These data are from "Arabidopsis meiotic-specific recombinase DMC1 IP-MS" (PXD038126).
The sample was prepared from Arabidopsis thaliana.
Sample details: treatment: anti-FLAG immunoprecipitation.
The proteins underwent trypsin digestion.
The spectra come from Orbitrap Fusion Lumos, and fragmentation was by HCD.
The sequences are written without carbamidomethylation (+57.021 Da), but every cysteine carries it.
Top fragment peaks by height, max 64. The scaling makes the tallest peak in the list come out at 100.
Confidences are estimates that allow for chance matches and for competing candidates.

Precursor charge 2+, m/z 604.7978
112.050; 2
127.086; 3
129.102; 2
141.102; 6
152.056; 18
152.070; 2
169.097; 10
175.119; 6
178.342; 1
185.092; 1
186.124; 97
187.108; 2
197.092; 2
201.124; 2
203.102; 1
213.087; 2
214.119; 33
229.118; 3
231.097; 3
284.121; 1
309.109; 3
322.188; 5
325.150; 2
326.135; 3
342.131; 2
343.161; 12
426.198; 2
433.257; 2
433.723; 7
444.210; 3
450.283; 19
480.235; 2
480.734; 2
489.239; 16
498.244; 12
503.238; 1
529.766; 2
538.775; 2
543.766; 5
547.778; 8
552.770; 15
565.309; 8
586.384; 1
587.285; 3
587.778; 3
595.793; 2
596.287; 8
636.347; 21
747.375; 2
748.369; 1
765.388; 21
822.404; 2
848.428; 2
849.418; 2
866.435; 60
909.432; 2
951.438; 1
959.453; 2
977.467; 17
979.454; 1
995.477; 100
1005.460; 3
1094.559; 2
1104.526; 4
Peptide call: NVETEADKFR
Probability: 99%
Modified residues: none
Monoisotopic mass: 1207.5833 Da
Error: -1.9 ppm
Intensity explained: 82%
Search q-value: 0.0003
From protein: ATP synthase subunit b, chloroplastic (atpF, P56759)
Position in protein: 87-96
Taxon: Arabidopsis thaliana
Neutral mass: 1207.581 Da
Matched peaks:
112.050; 2 "none"
127.086; 3 "none"
129.102; 2 "none"
141.102; 6 "none"
152.056; 18 "none"
152.070; 2 "none"
169.097; 10 "none"
175.119; 6 "y(1)"
178.342; 1 "none"
185.092; 1 "none"
186.124; 97 "a(2)"
187.108; 2 "none"
197.092; 2 "b(2)-NH3"
201.124; 2 "int(VE-CO)"
203.102; 1 "int(ET-CO)"
213.087; 2 "int(ET-H2O)"
214.119; 33 "b(2)"
229.118; 3 "int(VE)"
231.097; 3 "int(ET)"
284.121; 1 "none"
309.109; 3 "none"
322.188; 5 "y(2)"
325.150; 2 "b(3)-H2O"
326.135; 3 "b(3)-NH3"
342.131; 2 "none"
343.161; 12 "b(3)"
426.198; 2 "b(4)-H2O"
433.257; 2 "y(3)-NH3"
433.723; 7 "y(7)++"
444.210; 3 "b(4)"
450.283; 19 "y(3)"
480.235; 2 "none"
480.734; 2 "none"
489.239; 16 "y(8)-H2O++"
498.244; 12 "y(8)++"
503.238; 1 "none"
529.766; 2 "none"
538.775; 2 "y(9)-H2O++"
543.766; 5 "none"
547.778; 8 "y(9)++"
552.770; 15 "none"
565.309; 8 "y(4)"
586.384; 1 "none"
587.285; 3 "none"
587.778; 3 "none"
595.793; 2 "precursor-H2O++"
596.287; 8 "precursor-NH3++"
636.347; 21 "y(5)"
747.375; 2 "y(6)-H2O"
748.369; 1 "y(6)-NH3"
765.388; 21 "y(6)"
822.404; 2 "none"
848.428; 2 "y(7)-H2O"
849.418; 2 "y(7)-NH3"
866.435; 60 "y(7)"
909.432; 2 "none"
951.438; 1 "none"
959.453; 2 "none"
977.467; 17 "y(8)-H2O"
979.454; 1 "none"
995.477; 100 "y(8)"
1005.460; 3 "none"
1094.559; 2 "none"
1104.526; 4 "none"